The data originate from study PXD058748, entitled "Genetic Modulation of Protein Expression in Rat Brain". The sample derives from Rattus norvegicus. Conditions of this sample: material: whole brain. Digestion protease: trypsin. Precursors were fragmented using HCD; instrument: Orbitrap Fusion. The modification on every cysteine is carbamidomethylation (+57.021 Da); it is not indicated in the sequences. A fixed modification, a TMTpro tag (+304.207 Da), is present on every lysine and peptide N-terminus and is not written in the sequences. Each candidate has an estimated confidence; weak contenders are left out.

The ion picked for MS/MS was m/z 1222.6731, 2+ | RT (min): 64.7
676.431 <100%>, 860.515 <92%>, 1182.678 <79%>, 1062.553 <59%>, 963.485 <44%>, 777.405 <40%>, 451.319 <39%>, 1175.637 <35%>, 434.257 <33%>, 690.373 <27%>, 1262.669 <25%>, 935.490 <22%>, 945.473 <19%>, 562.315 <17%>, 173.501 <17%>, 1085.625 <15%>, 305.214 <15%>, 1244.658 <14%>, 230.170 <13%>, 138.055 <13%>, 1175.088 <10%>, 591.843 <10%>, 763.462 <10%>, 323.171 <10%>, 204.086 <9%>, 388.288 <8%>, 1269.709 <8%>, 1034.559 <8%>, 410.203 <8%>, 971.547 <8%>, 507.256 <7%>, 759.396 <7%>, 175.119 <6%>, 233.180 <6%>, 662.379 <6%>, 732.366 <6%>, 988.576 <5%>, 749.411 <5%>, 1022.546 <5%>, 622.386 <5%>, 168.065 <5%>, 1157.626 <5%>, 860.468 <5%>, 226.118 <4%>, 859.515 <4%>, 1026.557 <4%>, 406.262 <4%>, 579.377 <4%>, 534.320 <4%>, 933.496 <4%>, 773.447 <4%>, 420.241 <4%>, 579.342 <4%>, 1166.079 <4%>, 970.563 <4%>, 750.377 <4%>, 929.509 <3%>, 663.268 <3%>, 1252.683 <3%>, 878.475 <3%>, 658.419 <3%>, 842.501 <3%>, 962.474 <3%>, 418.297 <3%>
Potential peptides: {"EQQSWVISPPQPSPQK": "high"}
Mods: only the fixed ones; Mass error: -1.6 ppm; Bond coverage: 15 of 15; Taxon: Rattus norvegicus; Precursor neutral mass: 2443.332 Da; Residues whose order the peaks leave open: none
Assignments: 226.118 internal PQ, 305.214 cleaved tag, 323.171 internal PPQ, 406.262 a1, 410.203 internal SPPQ, 434.257 b1, 451.319 y1, 507.256 internal PPQPS, 534.320 a2, 562.315 b2, 579.377 y2, 591.843 y8++, 658.419 y3-H2O, 662.379 a3, 676.431 y3, 690.373 b3, 749.411 a4, 759.396 b4-H2O, 763.462 y4, 777.405 b4, 842.501 y5-H2O, 860.515 y5, 935.490 a5, 945.473 b5-H2O, 963.485 b5, 970.563 y6-H2O, 971.547 y6-NH3, 988.576 y6, 1034.559 a6, 1062.553 b6, 1085.625 y7, 1157.626 b7-H2O, 1175.637 b7, 1182.678 y8, 1244.658 b8-H2O, 1252.683 y9-NH3, 1262.669 b8, 1269.709 y9